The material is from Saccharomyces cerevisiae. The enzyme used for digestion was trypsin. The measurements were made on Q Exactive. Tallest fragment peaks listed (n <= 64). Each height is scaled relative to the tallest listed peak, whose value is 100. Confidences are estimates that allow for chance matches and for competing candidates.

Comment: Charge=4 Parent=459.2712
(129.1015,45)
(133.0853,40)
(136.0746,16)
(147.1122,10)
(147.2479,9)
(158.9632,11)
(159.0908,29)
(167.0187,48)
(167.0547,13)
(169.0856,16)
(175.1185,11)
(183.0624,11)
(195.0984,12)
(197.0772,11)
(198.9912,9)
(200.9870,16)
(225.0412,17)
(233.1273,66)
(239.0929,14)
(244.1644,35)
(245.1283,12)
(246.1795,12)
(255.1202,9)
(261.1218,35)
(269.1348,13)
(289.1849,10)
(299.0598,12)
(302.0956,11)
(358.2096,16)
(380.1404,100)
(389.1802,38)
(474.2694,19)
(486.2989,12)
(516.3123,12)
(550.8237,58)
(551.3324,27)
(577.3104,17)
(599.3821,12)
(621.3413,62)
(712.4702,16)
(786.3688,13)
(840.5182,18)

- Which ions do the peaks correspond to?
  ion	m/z
y1-H2O+	129.1015
immonium Y	136.0746
y1+	147.1122
y2+	244.1644
y3+	358.2096
int(PYQ)	389.1802
b4+	474.2694
y4+	486.2989
y9++	550.8237
y5+	599.3821
b5+	621.3413
y6+	712.4702
y7+	840.5182

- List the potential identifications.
  KTFPFLPYQILKNPK [firm]